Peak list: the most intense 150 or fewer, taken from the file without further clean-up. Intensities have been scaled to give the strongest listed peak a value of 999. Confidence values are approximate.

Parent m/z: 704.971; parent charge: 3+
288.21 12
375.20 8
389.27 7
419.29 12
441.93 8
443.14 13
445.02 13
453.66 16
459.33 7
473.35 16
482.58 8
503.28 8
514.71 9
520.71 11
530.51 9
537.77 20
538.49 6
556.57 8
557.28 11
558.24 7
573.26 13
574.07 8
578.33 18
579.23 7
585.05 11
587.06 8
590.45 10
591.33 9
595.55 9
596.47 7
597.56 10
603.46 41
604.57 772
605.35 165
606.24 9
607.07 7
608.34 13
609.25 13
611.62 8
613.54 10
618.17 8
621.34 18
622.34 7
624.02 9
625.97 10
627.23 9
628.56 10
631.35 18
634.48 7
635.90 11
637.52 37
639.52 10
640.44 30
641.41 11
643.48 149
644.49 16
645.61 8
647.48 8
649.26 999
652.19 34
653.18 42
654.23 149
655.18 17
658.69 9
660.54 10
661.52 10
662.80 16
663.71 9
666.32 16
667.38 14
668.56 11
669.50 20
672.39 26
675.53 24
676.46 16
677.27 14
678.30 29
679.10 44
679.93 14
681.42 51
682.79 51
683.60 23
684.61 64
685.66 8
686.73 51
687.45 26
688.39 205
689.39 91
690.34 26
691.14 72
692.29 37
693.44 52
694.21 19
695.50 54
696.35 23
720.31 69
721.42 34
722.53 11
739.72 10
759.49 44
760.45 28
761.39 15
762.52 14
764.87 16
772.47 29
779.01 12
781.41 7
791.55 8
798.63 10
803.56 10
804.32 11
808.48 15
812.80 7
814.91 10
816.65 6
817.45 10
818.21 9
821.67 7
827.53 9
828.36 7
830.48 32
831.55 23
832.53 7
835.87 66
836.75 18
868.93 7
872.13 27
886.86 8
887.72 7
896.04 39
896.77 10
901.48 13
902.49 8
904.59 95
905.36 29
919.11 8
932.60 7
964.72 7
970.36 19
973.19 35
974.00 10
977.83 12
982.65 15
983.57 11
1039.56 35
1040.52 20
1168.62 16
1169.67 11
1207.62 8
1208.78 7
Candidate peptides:
  APHHNNHHEGFMNFMHR (confidence 90%)
Molecular formula: C91H125N33O23S2
Matched intensity: 27%
Identified fragments: [(1039.56, "y8"), (904.59, "y14²⁺"), (973.19, "y15²⁺ +H"), (649.26, "y15³⁺"), (537.77, "b9²⁺"), (654.23, "b6-NH3"), (655.18, "b6-NH3 M+1"), (1040.52, "y8 M+1")]

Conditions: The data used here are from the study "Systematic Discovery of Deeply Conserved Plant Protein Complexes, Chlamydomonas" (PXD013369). The sample derives from Chlamydomonas reinhardtii. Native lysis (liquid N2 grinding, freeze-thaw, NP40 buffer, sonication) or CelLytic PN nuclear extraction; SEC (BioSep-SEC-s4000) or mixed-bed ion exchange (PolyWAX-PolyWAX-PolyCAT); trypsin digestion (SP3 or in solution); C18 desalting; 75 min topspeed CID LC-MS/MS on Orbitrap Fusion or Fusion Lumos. Conditions of this sample: run type: fraction series; strain: UTEX 2337 (cell wall-less); material: whole cells; extract: nuclear extract (CelLytic PN kit); method: size exclusion fractionation (BioSep-SEC-s4000), Orbitrap Fusion; fraction: 34. Proteolysis was carried out with trypsin. The fragment scans are low resolution (about ±0.5 m/z).